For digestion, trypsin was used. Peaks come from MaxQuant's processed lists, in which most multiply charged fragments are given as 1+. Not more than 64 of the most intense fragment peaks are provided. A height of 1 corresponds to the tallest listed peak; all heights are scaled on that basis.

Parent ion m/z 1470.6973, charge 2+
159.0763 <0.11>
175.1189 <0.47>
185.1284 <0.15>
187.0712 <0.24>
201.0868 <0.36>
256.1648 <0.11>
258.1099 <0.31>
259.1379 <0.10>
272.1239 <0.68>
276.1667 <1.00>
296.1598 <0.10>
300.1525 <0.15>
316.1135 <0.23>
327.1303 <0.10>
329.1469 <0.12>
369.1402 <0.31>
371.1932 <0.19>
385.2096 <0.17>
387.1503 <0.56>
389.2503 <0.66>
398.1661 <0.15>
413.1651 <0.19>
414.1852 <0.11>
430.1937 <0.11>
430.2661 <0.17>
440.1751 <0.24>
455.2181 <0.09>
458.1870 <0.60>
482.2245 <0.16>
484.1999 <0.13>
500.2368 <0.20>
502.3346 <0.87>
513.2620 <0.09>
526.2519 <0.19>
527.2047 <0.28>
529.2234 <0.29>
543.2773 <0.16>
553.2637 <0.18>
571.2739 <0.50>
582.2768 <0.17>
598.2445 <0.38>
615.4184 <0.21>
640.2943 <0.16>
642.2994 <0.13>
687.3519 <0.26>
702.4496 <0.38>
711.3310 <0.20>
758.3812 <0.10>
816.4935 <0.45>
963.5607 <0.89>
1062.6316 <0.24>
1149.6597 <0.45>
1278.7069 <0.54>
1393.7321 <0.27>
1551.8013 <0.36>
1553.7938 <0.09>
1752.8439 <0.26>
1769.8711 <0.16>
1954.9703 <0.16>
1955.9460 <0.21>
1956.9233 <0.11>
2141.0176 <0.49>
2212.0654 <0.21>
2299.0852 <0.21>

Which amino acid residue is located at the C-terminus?
The residue is arginine (R).

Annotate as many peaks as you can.
  276.1667 y2
  963.5607 y8
  502.3346 y4
  272.1239 int. AEA
  389.2503 y3
  458.1870 b5
  387.1503 b4
  1278.7069 y11
  571.2739 b6
  2141.0176 y19
  175.1189 y1
  1149.6597 y10
  816.4935 y7
  702.4496 y6
  1551.8013 y14
  201.0868 int. AE
  258.1099 b3
  369.1402 b4-H2O
  1393.7321 y12
  1752.8439 y15-NH3
  187.0712 b2
  440.1751 b5-H2O
  1062.6316 y9
  316.1135 int. DAE
  615.4184 y5
  2212.0654 y20
  2299.0852 y21
  711.3310 b8-H2O
  553.2637 b6-H2O
  385.2096 int. AEAL
  1769.8711 y15
  543.2773 a6
  185.1284 int. AL
  430.1937 a5
  159.0763 a2
  256.1648 int. ALA
  259.1379 y2-NH3

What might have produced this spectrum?
ADAEALASAGEGQW[+31.9898]GTDESVFNSILITR, probability 90%

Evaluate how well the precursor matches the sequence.
The error is +0.5 ppm, given a calculated m/z of 1470.6965.

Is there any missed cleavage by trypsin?
No site was missed.

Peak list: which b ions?
b2, b3, b4, b5 and b6.

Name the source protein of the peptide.
Annexin (LOC118278138, A0A9R0DZT6, Spodoptera frugiperda), residues 180 to 207 (other genes whose proteins hold it: 1).